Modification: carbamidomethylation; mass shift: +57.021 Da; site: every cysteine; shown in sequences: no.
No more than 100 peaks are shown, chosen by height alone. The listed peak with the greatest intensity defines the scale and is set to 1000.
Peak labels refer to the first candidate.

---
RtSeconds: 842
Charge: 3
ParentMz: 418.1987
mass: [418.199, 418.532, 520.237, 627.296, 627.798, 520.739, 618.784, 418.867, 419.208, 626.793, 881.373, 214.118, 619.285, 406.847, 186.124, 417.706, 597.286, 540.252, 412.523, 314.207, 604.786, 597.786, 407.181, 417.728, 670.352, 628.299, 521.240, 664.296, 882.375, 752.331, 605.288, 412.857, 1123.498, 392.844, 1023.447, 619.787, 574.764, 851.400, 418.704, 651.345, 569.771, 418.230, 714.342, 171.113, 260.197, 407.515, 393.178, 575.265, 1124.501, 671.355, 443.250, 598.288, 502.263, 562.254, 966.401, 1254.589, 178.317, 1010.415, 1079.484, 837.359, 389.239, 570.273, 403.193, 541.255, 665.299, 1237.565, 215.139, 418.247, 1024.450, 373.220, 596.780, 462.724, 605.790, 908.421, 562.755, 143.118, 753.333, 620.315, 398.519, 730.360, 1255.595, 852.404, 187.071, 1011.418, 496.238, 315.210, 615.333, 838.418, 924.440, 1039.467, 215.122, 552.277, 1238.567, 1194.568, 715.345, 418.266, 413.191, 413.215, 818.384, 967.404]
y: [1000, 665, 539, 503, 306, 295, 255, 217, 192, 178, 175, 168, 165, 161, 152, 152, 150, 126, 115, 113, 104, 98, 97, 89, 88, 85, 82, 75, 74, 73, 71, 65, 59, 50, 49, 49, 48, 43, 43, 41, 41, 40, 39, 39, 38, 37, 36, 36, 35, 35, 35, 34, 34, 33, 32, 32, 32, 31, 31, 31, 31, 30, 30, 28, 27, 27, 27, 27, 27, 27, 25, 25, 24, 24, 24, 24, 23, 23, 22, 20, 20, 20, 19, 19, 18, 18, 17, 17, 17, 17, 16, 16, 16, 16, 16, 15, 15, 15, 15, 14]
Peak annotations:
ion	m/z
a2+	186.124
b2+	214.118
b2+ isotope	215.122
y2+	260.197
z3+	373.220
y3+	389.239
c4+	403.193
precursor-NH3+++	412.523
precursor-NH3+++ isotope	412.857
precursor-NH3+++ 2nd isotope	413.191
precursor+++	418.199
y8++	462.724
z4+	502.263
y9++	520.237
y9++ isotope	520.739
y9++ 2nd isotope	521.240
c5+	540.252
c5+ isotope	541.255
c10++	562.254
c10++ isotope	562.755
y10++	569.771
y10++ isotope	570.273
y5+	615.333
precursor++	626.793
z6+	714.342
z6+H+	715.345
y6+	730.360
c7+	752.331
c7+ isotope	753.333
z7+	851.400
z7+H+	852.404
c8+	881.373
c8+ isotope	882.375
z8+	908.421
y8+	924.440
c9+	1010.415
c9+ isotope	1011.418
z9+	1023.447
z9+H+	1024.450
y9+	1039.467
c10+	1123.498
c10+ isotope	1124.501
Peptide: NVDGHDPEEIK
Estimated confidence: confident
PTMs: none; Monoisotopic mass: 1251.5731 Da; Precursor error: +0.9 ppm; Intensity explained: 45%; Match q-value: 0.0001; Order not shown by the fragments: none

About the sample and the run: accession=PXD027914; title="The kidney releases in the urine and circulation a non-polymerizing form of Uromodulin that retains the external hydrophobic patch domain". Sample conditions: organism: Homo sapiens; method: Orbitrap Fusion Lumos, trypsin digest, EThcD. Proteins were subjected to digestion with trypsin. Fragmentation by EThcD.